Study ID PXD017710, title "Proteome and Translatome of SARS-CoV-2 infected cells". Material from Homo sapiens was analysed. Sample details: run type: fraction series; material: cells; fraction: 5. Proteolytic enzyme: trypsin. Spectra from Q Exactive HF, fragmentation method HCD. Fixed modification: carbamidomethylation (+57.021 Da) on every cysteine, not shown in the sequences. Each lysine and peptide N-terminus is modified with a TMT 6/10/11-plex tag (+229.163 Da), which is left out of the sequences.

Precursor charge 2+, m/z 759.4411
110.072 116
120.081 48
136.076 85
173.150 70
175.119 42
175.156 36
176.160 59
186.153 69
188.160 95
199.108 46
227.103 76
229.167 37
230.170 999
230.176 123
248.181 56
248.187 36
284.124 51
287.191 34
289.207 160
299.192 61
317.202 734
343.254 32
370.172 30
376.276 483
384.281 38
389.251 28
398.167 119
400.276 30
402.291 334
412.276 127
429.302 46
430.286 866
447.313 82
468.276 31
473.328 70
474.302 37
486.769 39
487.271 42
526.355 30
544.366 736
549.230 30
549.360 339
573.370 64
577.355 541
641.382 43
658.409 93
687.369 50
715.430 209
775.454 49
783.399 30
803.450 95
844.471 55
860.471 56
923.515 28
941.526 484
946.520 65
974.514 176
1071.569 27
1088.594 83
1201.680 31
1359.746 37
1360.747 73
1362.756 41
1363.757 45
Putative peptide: SLFPEGNPAK
Probability: 0.99
Formula: C64[13C]8H114N14[15N]2O19
Calculated mass: 1516.8655 Da
Share of listed intensity explained: 81%
Cleavages seen: 9 of 9
Source protein: Unconventional myosin-Ib (MYO1B, O43795)
Taxon: Homo sapiens
Precursor neutral mass: 1516.868 Da
Residues whose order the peaks leave open: none
Assignments: {"376.276": "y1 +K", "447.313": "y2 +A", "544.366": "y3 +P", "658.409": "y4 +N", "715.430": "y5 +G", "844.471": "y6 +E", "941.526": "y7 +P", "1088.594": "y8 +F", "1201.680": "y9 +L", "317.202": "b1 +S", "430.286": "b2 +L", "577.355": "b3 +F", "803.450": "b5 +PE", "860.471": "b6 +G", "974.514": "b7 +N", "1071.569": "b8 +P", "429.302": "y2-H2O", "526.355": "y3-H2O", "641.382": "y4-NH3", "923.515": "y7-H2O", "412.276": "b2-H2O", "289.207": "a1", "402.291": "a2", "549.360": "a3", "775.454": "a5", "946.520": "a7", "199.108": "int PE-CO", "227.103": "int PE", "284.124": "int PEG", "398.167": "int PEGN", "120.081": "immonium F", "230.170": "cleaved tag"}